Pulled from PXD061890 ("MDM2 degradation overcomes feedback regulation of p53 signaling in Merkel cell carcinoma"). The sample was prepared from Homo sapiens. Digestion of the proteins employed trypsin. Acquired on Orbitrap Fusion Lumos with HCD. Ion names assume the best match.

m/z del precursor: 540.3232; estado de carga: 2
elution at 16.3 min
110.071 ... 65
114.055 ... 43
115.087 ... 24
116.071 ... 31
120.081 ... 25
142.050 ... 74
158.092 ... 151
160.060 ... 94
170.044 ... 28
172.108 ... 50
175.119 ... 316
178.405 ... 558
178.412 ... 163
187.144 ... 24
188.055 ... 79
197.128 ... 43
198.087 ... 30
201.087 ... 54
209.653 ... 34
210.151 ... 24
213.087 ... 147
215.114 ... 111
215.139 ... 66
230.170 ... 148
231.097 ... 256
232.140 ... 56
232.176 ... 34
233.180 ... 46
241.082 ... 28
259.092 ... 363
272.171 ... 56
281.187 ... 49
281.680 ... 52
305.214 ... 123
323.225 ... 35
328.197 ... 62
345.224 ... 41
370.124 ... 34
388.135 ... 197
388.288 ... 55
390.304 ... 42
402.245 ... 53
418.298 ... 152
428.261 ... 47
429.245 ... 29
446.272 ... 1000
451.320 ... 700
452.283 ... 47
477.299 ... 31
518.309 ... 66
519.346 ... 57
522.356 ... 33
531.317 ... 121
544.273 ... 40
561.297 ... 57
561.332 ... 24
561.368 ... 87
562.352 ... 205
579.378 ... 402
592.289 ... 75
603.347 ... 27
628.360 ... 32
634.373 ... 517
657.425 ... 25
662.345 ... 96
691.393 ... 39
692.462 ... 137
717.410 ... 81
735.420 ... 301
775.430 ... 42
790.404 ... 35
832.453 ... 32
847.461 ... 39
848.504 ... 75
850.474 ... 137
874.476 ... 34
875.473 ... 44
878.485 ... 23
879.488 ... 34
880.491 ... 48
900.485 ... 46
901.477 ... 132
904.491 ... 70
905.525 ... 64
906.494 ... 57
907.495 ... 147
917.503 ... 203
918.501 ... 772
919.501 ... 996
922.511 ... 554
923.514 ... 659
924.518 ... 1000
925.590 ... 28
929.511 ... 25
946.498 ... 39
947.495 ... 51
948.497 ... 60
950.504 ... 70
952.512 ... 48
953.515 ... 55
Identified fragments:
175.119,y1
232.140,y2
345.224,y3
446.272,y4
561.297,y5
662.345,y6
418.298,b1
519.346,b2
634.373,b3
735.420,b4
848.504,b5
905.525,b6
158.092,y1-NH3
215.114,y2-NH3
328.197,y3-NH3
428.261,y4-H2O
429.245,y4-NH3
544.273,y5-NH3
717.410,b4-H2O
390.304,a1
531.317,p-H2O++
305.214,intact tag
Sequences that fit: {"(tmtpro)-LTDTLGR": "99%"}
Calculated monoisotopic mass: 1078.6307 Da
Error: +1.0 ppm
Bonds covered: 6 of 6
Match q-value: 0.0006
From protein: Cystathionine beta-synthase (CBS, P35520)
Protein's organism: Homo sapiens
Precursor neutral mass: 1078.632 Da
Residues whose order the peaks leave open: none